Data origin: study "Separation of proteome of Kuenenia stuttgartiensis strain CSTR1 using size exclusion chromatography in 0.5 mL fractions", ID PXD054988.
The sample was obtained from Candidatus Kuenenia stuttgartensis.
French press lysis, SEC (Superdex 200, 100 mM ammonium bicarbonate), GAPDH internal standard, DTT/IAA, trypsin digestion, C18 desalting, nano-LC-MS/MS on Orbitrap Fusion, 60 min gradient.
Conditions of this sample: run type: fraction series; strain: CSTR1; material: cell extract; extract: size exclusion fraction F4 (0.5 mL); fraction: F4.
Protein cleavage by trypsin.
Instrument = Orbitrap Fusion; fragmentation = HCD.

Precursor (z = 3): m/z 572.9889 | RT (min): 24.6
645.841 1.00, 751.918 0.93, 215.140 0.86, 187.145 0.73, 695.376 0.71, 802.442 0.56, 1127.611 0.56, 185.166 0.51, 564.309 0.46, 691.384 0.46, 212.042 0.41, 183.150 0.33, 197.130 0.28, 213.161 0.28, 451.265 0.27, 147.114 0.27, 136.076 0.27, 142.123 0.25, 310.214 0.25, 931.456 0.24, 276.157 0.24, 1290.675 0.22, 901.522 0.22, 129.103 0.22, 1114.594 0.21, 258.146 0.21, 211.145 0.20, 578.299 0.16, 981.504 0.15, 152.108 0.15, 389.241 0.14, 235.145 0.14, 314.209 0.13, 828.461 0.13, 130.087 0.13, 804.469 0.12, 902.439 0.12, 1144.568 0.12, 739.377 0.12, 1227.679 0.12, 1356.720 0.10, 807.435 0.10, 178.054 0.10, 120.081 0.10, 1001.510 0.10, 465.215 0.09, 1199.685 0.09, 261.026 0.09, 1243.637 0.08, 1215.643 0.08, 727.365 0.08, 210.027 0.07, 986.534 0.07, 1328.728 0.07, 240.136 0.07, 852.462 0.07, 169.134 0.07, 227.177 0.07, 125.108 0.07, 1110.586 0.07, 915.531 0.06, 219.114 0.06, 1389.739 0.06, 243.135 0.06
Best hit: LTLVYPDREIQIEK
Confidence: 99%
Other candidates: nothing close
Chemical formula: C78H129N19O24 | Theoretical neutral mass: 1715.9458 Da | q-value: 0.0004 | Neutral mass: 1715.945 Da
Explained peaks:
| m/z | ion |
|---|---|
| 147.11 | y1 |
| 276.16 | y2 |
| 389.24 | y3 |
| 915.53 | y7 |
| 1127.61 | y9 |
| 564.31 | y9^2 |
| 1290.68 | y10 |
| 645.84 | y10^2 |
| 1389.74 | y11 |
| 695.38 | y11^2 |
| 751.92 | y12^2 |
| 215.14 | b2 |
| 802.44 | b7 |
| 1328.73 | b11 |
| 129.10 | y1-18 |
| 130.09 | y1-17 |
| 258.15 | y2-18 |
| 1110.59 | y9-17 |
| 197.13 | b2-18 |
| 310.21 | b3-18 |
| 187.15 | a2 |
| 185.17 | int. LV-28 |
| 213.16 | int. LV |
| 243.14 | int. EI |
| 314.21 | int. TLV |
| 739.38 | int. PDREIQ |
| 136.08 | immonium Y |